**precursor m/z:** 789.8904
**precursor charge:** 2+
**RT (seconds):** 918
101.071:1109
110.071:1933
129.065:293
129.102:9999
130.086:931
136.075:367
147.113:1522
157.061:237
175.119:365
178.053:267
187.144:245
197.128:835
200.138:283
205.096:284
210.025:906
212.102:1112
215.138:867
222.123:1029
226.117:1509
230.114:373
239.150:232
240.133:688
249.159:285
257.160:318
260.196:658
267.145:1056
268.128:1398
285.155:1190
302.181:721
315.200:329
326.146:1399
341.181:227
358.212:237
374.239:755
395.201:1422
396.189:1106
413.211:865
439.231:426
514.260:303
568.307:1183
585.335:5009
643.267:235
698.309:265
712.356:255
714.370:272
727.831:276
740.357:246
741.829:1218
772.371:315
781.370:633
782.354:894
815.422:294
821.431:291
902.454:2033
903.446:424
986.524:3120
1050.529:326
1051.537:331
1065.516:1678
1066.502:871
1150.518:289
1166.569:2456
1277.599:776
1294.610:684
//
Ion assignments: 147.11 = y1, 260.20 = y2, 374.24 = y3, 585.34 = y5, 714.37 = y6, 815.42 = y7, 902.45 = y8, 1065.52 = y9, 1166.57 = y10, 1294.61 = y11, 157.06 = b1, 285.16 = b2, 413.21 = b3, 514.26 = b4, 129.10 = y1-H2O, 130.09 = y1-NH3, 568.31 = y5-NH3, 1277.60 = y11-NH3, 267.15 = b2-H2O, 268.13 = b2-NH3, 395.20 = b3-H2O, 396.19 = b3-NH3, 129.07 = a1, 257.16 = a2, 781.37 = parent-NH3++, 212.10 = int. PN, 230.11 = int. QT, 326.15 = int. PNN, 439.23 = int. PNNL, 101.07 = Imm-Q, 136.08 = Imm-Y
ID: [+42.0106]-NKQTYSTEPNNLK (99%)
Chemical formula: C67H107N19O25
Calculated monoisotopic mass: 1577.7686 Da
Matched intensity: 67%
Cleavages seen: 11 of 12
Protein match: Large ribosomal subunit protein eL28 (RPL28, P46779)
Position in protein: 21-33
Protein's organism: Homo sapiens
Residues the ladder does not order: P9-N10

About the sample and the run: Species sampled: Homo sapiens. Recorded for this sample: run type: fraction series; material: post-mortem brain tissue; clinical group: dementia; fraction: ERLIC fraction 07. Cleavage enzyme: trypsin. Frag. method: HCD.